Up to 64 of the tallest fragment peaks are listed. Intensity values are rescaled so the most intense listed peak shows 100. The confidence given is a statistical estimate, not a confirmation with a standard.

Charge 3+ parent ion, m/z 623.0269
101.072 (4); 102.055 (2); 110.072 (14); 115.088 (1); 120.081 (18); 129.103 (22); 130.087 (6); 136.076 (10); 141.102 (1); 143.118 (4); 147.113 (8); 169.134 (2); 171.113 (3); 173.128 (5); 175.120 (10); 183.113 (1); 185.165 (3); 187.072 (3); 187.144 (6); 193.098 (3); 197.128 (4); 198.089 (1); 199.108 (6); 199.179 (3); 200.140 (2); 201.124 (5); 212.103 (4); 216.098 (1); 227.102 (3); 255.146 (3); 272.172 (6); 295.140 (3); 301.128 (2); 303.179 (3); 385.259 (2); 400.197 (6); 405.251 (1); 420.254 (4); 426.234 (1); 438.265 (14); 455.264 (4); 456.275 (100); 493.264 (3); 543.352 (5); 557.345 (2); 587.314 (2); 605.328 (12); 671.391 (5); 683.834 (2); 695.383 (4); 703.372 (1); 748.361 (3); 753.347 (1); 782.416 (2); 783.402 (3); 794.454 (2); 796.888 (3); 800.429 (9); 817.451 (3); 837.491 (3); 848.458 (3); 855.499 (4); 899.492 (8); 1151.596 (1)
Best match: KVTTLPNTLVENTALPR, secure, 99%
Mods: none | Molecular formula: C82H143N23O26 | Mass error: +0.8 ppm | Share of listed intensity explained: 20% | Bond coverage: 9 of 16 | Taxon: Homo sapiens | Neutral mass: 1866.059 Da | Stretches of unproven order: K1-L5, P6-T8, T13-A14
Annotated peaks: 102.06 = E immonium; 175.12 = y1; 255.15 = y2-17; 272.17 = y2; 385.26 = y3; 543.35 = b5; 557.35 = y5; 605.33 = y11-18(2+); 671.39 = y6; 782.42 = y7-18; 783.40 = y7-17; 800.43 = y7; 837.49 = b8-18; 855.50 = b8; 899.49 = y8

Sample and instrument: Sample source (organism): Homo sapiens. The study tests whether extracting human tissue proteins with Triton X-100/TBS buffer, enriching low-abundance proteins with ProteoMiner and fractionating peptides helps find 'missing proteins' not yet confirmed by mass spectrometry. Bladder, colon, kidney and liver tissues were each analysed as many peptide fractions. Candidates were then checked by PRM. Recorded for this sample: material: liver tissue; method: LC-MS/MS, Q Exactive HF. Digestion: trypsin. Method used for fragmentation: HCD.